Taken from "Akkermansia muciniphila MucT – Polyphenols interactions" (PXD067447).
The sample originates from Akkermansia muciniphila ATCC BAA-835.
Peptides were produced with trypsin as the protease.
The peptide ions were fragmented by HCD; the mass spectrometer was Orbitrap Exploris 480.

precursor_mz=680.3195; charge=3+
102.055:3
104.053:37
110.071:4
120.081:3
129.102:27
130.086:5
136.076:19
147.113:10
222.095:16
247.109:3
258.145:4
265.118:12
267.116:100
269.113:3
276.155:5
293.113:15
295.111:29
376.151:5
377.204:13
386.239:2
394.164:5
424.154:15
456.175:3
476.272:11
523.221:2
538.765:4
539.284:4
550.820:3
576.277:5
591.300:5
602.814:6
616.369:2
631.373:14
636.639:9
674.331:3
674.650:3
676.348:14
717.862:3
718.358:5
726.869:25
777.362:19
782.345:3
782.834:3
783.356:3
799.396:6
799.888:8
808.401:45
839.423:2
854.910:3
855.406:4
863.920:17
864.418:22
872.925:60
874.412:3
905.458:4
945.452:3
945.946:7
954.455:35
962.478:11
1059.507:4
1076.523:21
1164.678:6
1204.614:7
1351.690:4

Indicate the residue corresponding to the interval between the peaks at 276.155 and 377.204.
The gap amounts to 101.049; the matching residue is threonine (T) at residue mass 101.048.

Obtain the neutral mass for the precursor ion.
The m/z less the proton mass (1.00728), all multiplied by 3, is 2037.937 Da.

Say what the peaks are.
- y1, 147.11
- y2, 276.16
- y3, 377.20
- y4, 476.27
- y5, 591.30
- y7, 777.36
- y8, 905.46
- y9, 962.48
- y10, 1076.52
- y10(2+), 538.77
- y11, 1204.61
- y11(2+), 602.81
- y12, 1351.69
- y12(2+), 676.35
- y13(2+), 726.87
- y14(2+), 808.40
- y15(2+), 872.93
- y16(2+), 954.46
- y16(3+), 636.64
- b2, 295.11
- b3, 424.15
- b13(2+), 782.35
- y1-H2O, 129.10
- y1-NH3, 130.09
- y2-H2O, 258.15
- y9-NH3, 945.45
- y13-H2O(2+), 717.86
- y13-NH3(2+), 718.36
- y14-H2O(2+), 799.40
- y14-NH3(2+), 799.89
- y15-H2O(2+), 863.92
- y15-NH3(2+), 864.42
- y16-NH3(2+), 945.95
- a2, 267.12
- precursor-NH3(3+), 674.65
- YT-H2O internal, 247.11
- YT internal, 265.12
- YE internal, 293.11
- EYT-H2O internal, 376.15
- EYT internal, 394.16
- YEY internal, 456.18
- imm(E), 102.06
- imm(M), 104.05
- imm(F), 120.08
- imm(Y), 136.08

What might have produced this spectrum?
MYEYTFKNGKGEDVTEK, probability 99%